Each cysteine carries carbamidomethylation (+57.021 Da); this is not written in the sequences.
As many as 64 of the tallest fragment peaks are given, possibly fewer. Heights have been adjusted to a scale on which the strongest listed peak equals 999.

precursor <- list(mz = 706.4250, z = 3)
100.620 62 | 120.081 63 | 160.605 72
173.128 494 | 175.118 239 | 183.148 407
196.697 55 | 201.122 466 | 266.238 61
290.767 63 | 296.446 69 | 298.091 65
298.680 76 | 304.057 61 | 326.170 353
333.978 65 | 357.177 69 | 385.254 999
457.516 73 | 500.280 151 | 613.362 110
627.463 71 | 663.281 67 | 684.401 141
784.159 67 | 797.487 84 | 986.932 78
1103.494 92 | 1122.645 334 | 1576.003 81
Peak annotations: 175.118: y1; 385.254: y3; 500.280: y4; 684.401: y6; 797.487: y7; 1122.645: y10; 201.122: b2; 173.128: a2; 326.170: internal PLD; 357.177: internal IADG
Best candidate: TVLIADGLVLPLDIALDPIR - 90%
Modifications: none | Formula: C98H169N23O28 | Calculated monoisotopic mass: 2116.2507 Da | Precursor error: +1.1 ppm | Explained intensity: 65% | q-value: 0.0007 | Species: Brugia malayi

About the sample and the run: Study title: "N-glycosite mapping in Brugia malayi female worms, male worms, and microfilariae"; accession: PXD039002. The sample comes from Brugia malayi. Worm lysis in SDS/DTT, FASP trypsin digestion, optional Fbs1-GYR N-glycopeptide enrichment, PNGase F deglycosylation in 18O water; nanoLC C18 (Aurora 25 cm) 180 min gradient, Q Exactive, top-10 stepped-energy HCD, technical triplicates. Conditions of this sample: material: whole worms; time: adult female; treatment: PNGase F deglycosylation in 18O water; extract: total tryptic peptides (no enrichment). Cleavage enzyme: trypsin. The instrument was Q Exactive, and the fragmentation method was HCD.